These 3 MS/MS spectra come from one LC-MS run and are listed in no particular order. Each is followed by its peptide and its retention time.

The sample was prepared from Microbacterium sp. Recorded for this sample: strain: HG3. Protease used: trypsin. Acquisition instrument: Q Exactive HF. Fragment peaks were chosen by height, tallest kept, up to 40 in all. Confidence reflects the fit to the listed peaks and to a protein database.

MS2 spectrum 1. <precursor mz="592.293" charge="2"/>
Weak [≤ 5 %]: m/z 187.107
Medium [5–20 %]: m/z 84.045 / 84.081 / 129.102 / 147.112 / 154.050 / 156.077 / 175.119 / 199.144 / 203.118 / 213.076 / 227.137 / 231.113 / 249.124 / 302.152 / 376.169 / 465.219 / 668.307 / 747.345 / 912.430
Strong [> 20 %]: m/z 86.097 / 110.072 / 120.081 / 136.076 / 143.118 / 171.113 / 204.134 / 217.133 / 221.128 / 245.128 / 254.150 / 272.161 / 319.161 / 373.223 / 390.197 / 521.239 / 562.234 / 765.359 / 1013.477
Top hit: VATFPFMAN[Deamidated]GK (confidence 0.99)
Fragment annotation:
- 84.081: K-NH3 immonium
- 120.081: F immonium
- 129.102: y1-H2O
- 143.118: a2
- 147.112: y1
- 171.113: b2
- 187.107: y2-NH3
- 204.134: y2
- 217.133: int FP-CO
- 221.128: int TF-CO
- 231.113: int TF-H2O
- 245.128: int FP
- 249.124: int TF
- 254.150: b3-H2O
- 272.161: b3
- 319.161: y3
- 376.169: int PFM
- 390.197: y4
- 521.239: y5
- 562.234: int PFMAN[Deamidated]
- 668.307: y6
- 765.359: y7
- 912.430: y8
- 1013.477: y9
RT: 75.5 min

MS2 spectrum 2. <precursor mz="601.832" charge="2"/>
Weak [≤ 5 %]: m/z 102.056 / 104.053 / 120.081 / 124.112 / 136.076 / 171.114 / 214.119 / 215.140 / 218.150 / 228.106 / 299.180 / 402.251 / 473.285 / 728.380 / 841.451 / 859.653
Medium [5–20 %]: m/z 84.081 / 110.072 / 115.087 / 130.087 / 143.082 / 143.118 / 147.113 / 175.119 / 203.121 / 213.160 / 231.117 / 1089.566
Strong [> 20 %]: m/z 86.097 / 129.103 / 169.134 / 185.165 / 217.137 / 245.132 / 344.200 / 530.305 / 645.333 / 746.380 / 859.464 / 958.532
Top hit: IMVLTN[Deamidated]GAGGIR (confidence 0.99)
Fragment annotation:
- 86.097: L/I immonium
- 104.053: M immonium
- 143.118: int GI-CO
- 171.114: int GI
- 175.119: y1
- 185.165: int VL-CO
- 203.121: int MV-CO
- 213.160: int VL
- 215.140: int LT
- 217.137: a2
- 231.117: int MV
- 245.132: b2
- 344.200: b3
- 473.285: y5
- 530.305: y6
- 645.333: y7
- 746.380: y8
- 841.451: y9-H2O
- 859.464: y9
- 958.532: y10
- 1089.566: y11
RT: 54.7 min

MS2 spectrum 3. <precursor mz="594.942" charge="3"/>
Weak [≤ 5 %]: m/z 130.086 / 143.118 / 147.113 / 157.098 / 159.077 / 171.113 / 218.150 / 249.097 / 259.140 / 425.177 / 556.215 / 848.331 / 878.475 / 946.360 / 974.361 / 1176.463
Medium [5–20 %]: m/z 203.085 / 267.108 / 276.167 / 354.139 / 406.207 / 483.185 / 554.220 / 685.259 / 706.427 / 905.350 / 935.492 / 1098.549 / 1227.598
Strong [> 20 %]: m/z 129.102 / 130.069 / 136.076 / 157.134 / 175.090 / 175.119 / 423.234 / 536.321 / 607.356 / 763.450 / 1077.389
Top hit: MASEHEYGN[Deamidated]GVAIFTR (confidence 0.99)
Fragment annotation:
- 129.102: int GV-CO
- 136.076: Y immonium
- 143.118: int VA-CO
- 157.098: int GV
- 159.077: int AS
- 171.113: int VA
- 175.090: a2
- 175.119: y1
- 203.085: b2
- 249.097: int EH-H2O
- 259.140: y2-NH3
- 267.108: int EH
- 276.167: y2
- 354.139: int SEH
- 406.207: y3-NH3
- 423.234: y3
- 425.177: int ASEH
- 483.185: int SEHE
- 536.321: y4
- 556.215: b5
- 607.356: y5
- 685.259: b6
- 706.427: y6
- 763.450: y7
- 848.331: b7
- 878.475: y8
- 905.350: b8
- 935.492: y9
- 1077.389: b10
- 1098.549: y10
- 1176.463: b11
- 1227.598: y11
RT: 52.4 min